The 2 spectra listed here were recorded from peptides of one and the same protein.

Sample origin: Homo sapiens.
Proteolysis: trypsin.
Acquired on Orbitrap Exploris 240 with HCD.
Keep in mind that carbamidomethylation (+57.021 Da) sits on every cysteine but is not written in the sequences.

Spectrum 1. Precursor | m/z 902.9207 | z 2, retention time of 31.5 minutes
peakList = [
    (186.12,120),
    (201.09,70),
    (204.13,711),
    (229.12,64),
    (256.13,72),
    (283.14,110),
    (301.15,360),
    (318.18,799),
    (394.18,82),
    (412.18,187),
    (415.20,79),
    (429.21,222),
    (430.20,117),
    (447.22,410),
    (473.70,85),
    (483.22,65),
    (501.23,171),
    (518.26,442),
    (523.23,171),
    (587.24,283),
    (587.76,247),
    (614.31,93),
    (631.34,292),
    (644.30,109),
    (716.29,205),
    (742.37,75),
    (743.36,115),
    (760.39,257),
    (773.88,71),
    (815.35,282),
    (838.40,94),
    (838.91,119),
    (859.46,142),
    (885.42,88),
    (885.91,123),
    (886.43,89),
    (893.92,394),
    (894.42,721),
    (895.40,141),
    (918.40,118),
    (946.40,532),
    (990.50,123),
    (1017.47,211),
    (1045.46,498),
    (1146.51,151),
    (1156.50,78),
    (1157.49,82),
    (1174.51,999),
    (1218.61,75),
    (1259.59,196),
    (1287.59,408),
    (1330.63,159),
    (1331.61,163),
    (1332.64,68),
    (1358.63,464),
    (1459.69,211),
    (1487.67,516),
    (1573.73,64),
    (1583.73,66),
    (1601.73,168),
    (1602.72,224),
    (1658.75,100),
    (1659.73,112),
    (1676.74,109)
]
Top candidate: EERGDEVMVELAENGK - 99%
Peak assignments:
m/z 1174.51: b10
m/z 318.18: y3
m/z 894.42: prec-NH3 2+
m/z 204.13: y2
m/z 946.40: b8
m/z 1487.67: b13
m/z 1045.46: b9
m/z 1358.63: b12
m/z 518.26: y5
m/z 447.22: y4
m/z 1287.59: b11
m/z 893.92: prec-H2O 2+
m/z 301.15: y3-NH3
m/z 631.34: y6
m/z 587.24: b5
m/z 815.35: b7
m/z 760.39: y7
m/z 587.76: b10 2+
m/z 429.21: y4-H2O
m/z 1017.47: a9
m/z 716.29: b6
m/z 1259.59: a11
m/z 501.23: y5-NH3
m/z 523.23: b9 2+
m/z 1330.63: a12
m/z 1146.51: a10
m/z 990.50: y9
m/z 186.12: y2-H2O
m/z 838.91: y15 2+ iso1
m/z 918.40: a8
m/z 430.20: y4-NH3
m/z 743.36: y7-NH3
m/z 644.30: b11 2+
m/z 838.40: y15 2+
m/z 614.31: y6-NH3
m/z 473.70: b8 2+
m/z 1157.49: b10-NH3
m/z 415.20: b3
m/z 1156.50: b10-H2O
m/z 742.37: y7-H2O
m/z 1218.61: y11
m/z 773.88: y14 2+
m/z 201.09: int(AE)
m/z 229.12: int(EV)

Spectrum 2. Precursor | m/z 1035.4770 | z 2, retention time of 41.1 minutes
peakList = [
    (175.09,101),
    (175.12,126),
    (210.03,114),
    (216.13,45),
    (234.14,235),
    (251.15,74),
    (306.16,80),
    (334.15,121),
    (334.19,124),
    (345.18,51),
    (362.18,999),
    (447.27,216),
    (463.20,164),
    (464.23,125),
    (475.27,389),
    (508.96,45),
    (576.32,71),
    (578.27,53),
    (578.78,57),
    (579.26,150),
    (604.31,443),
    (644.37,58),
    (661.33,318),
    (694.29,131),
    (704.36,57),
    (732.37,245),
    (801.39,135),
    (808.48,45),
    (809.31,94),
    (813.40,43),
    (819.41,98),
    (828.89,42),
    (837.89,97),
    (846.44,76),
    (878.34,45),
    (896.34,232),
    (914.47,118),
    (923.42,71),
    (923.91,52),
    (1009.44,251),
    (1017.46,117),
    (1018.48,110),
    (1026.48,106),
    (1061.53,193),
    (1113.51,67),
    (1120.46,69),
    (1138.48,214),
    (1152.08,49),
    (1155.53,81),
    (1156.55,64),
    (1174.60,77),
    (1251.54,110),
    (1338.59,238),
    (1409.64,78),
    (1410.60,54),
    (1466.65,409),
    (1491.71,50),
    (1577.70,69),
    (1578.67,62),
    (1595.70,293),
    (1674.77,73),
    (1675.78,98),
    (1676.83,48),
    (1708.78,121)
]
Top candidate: (-17.03)-QLHLEGASLELSDDDTESK - 99%
Peak assignments:
m/z 362.18: b3
m/z 604.31: b5
m/z 1466.65: y14
m/z 475.27: b4
m/z 661.33: b6
m/z 1595.70: y15
m/z 1009.44: y9
m/z 732.37: b7
m/z 1338.59: y12
m/z 234.14: y2
m/z 896.34: y8
m/z 447.27: a4
m/z 1138.48: y10
m/z 1061.53: b10
m/z 579.26: y5
m/z 801.39: b8-H2O
m/z 694.29: y6
m/z 464.23: y4
m/z 334.19: a3
m/z 1708.78: y16
m/z 914.47: b9-H2O
m/z 1251.54: y11
m/z 1026.48: prec-H2O 2+
m/z 819.41: b8
m/z 809.31: y7
m/z 1409.64: y13
m/z 1174.60: b11
m/z 251.15: int(LH)
m/z 923.42: y17 2+
m/z 1577.70: y15-H2O
m/z 1120.46: y10-H2O
m/z 1578.67: y15-NH3
m/z 345.18: y3-H2O
m/z 1491.71: b14
m/z 878.34: y8-H2O
m/z 216.13: y2-H2O

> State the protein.
Myosin-10 (MYH10, P35580).